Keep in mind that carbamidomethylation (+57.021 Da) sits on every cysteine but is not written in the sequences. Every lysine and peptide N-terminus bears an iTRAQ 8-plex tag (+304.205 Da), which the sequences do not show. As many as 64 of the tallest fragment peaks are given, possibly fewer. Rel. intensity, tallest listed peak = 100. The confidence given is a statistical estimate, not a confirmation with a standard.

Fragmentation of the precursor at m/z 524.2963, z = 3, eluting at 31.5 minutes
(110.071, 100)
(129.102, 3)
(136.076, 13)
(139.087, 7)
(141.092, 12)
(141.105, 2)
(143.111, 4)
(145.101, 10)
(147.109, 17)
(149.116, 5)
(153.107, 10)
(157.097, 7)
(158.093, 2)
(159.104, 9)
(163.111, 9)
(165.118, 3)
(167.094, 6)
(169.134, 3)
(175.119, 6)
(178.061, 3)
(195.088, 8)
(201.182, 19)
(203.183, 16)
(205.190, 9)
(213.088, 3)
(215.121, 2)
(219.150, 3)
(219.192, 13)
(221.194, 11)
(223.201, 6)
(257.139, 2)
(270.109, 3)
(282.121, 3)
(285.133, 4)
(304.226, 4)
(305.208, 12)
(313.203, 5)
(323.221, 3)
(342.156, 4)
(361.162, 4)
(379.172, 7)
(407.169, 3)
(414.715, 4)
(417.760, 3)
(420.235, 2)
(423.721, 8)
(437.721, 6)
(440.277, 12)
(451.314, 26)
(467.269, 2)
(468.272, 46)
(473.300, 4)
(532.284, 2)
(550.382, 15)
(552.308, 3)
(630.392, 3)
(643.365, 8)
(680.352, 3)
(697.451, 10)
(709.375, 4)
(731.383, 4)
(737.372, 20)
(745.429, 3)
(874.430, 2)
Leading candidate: YPN[+0.9840]GHFVK
Confidence in the match: 95%
Next best: nothing close
PTMs: deamidation on N3; Precursor mass error: -6.0 ppm; Explained intensity: 51%; Bonds covered: 6 of 7; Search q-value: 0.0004; Observed mass: 1569.867 Da; Order not shown by the fragments: P2-N3
Explained peaks: imm(H) 110.071; b1 468.272; y1 451.314; b4 737.372; y2 550.382; imm(Y) 136.076; a1 440.277; y3 697.451; int(GH) 195.088; b5^2 437.721; a4 709.375; int(HF) 285.133; int(GHF) 342.156; int(PN[+0.9840]) 213.088; int(PN[+0.9840]G) 270.109; b3 680.352; y4^2 417.760; y7^2 552.308; int(HF-CO) 257.139; b5 874.430

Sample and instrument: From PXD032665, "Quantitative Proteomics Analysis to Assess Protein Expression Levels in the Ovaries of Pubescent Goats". Source species: Capra hircus. Protein cleavage by trypsin. Instrument: Q Exactive HF.